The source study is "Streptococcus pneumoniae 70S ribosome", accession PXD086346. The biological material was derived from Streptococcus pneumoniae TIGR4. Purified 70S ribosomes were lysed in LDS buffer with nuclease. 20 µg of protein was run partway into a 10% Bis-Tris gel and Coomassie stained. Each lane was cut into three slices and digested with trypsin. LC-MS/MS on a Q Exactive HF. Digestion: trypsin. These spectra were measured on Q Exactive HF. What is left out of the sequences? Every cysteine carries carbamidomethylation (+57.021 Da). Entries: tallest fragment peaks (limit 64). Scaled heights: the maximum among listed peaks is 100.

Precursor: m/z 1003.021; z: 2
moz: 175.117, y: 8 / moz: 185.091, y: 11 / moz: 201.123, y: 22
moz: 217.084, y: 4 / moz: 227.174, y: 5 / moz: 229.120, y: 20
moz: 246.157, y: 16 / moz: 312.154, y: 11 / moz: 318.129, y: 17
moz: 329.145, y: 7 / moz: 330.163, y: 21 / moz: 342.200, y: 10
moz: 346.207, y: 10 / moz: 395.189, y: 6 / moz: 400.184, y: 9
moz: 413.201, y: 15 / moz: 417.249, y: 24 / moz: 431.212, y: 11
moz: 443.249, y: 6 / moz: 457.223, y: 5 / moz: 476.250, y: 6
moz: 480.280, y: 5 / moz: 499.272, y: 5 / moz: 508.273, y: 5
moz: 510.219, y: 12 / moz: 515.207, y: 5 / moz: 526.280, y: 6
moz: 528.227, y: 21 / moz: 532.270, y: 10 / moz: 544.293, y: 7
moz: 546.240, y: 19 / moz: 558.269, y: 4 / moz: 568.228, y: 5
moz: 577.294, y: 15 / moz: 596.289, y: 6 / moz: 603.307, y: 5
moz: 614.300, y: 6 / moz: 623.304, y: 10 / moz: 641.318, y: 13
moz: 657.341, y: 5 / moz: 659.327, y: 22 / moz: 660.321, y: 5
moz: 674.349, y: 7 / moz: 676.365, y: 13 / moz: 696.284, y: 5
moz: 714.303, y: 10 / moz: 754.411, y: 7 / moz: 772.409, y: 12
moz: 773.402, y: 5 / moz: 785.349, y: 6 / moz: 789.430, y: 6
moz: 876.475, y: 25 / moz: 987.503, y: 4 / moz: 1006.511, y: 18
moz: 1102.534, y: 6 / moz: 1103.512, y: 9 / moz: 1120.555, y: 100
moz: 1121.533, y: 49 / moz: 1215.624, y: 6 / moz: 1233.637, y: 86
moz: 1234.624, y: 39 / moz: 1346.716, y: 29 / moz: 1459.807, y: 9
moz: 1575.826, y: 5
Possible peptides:
1. DLTTDLLIN[+0.9840]ESIVTTEAR (confidence 0.60)
Precursor neutral mass: 2004.027 Da
Interpreted peaks: y10 = 1120.555, y11 = 1233.637, y12 = 1346.716, y8 = 876.475, b6 = 659.327, a2 = 201.123, b3 = 330.163, b5-H2O = 528.227, b2 = 229.120, b5 = 546.240, internal TTD = 318.129, y2 = 246.157, y5 = 577.294, b4-H2O = 413.201, b6-H2O = 641.318, y6 = 676.365, b7 = 772.409, b4 = 431.212, b3-H2O = 312.154, y10-NH3 = 1103.512, y13 = 1459.807, y1 = 175.117, b7-H2O = 754.411, y10-H2O = 1102.534, internal TDLL = 443.249, y11-H2O = 1215.624, y4 = 476.250, internal LL = 227.174, internal TD = 217.084, y9-H2O = 987.503